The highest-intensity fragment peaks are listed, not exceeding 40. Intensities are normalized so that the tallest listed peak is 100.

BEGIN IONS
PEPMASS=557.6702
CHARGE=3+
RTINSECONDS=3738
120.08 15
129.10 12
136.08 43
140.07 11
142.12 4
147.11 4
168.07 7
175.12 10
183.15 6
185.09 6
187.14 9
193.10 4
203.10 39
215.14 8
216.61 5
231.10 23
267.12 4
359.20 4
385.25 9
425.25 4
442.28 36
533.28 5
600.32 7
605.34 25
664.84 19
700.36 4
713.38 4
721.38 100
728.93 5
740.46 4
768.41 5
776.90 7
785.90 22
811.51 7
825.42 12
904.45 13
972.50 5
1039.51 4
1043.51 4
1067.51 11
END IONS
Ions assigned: y1 +K = 147.11; y7 = 740.46; y8 +A = 811.51; y14++ = 728.93; b2 +LT = 215.14; y1-H2O = 129.10; a2 = 187.14
Call: LTPLGQHLAALPVNVK (prob. 0.90)
Elemental formula: C77H131N21O20 | Monoisotopic mass: 1669.9879 Da | Error: +0.5 ppm | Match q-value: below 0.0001 | Protein match: ATP-dependent RNA helicase DHX29 (Dhx29, Q6PGC1) | Protein positions: 1065-1080 | Taxon: Mus musculus | Order not fixed by the main ion series: L1-T2, P3-L8, A10-V15

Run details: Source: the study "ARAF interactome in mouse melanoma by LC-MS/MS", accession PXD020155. The material is from Mus musculus. Proteins were digested with trypsin. The instrument in this experiment was Q Exactive HF-X; ions were fragmented by HCD.